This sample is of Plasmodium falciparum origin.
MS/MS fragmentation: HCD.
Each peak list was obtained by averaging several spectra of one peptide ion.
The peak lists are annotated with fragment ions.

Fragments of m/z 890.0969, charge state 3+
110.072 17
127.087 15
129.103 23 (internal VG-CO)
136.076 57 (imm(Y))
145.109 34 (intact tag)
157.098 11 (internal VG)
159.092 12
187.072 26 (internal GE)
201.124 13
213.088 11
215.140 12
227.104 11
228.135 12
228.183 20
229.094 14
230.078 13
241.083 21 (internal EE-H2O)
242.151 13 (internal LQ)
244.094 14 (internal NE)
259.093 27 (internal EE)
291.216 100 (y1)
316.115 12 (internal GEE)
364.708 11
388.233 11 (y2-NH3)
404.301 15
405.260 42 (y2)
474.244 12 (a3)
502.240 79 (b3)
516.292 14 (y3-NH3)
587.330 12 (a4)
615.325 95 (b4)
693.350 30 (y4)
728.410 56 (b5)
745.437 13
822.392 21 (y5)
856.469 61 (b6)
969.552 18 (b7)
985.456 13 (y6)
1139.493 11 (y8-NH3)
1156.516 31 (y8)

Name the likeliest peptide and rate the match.
1. (itraq4)-NNEILQLGEEEVGNYEC(cam)QNK(itraq4): 0.99

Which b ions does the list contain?
b3, b4, b5, b6 and b7.

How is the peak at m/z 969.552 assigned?
The m/z 969.552 peak is b7, meaning the first 7 residues (NNEILQL), charge 1+.

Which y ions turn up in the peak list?
y1, y2, y4, y5, y6 and y8.